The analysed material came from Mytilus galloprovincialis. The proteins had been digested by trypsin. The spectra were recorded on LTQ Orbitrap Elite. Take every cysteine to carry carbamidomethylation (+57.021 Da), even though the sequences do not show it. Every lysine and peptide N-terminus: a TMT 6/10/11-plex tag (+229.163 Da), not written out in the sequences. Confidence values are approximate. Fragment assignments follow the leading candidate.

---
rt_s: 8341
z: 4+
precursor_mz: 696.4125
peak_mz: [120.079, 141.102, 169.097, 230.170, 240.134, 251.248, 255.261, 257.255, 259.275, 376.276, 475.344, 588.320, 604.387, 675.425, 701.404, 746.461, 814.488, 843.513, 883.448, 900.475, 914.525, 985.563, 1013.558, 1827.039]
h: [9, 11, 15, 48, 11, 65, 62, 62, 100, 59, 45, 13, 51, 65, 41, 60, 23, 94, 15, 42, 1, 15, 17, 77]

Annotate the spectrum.
- y_1 +K, 376.28
- y_2 +V, 475.34
- y_3 +E, 604.39
- y_4 +A, 675.43
- y_5 +A, 746.46
- y_6 +P, 843.51
- b_6, 900.48
- b_7 +L, 1013.56
- b_12, 1827.04
- b_6-NH3, 883.45
- a_7, 985.56
- int PA-CO, 141.10
- int PA, 169.10
- int PAA, 240.13
- int KDD, 588.32
- int LKDD, 701.40
- intact tag, 230.17

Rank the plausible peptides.
REDVGNLILKDDLPAAEVK
Assignment confidence: 0.99

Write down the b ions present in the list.
b6, b7 and b12.

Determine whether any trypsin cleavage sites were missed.
Yes, 2; the enzyme did not cut after R1 and K10.

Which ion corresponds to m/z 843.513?
Peak m/z 843.513 -> y_6: the last 6 residues (PAAEVK), charge 1+.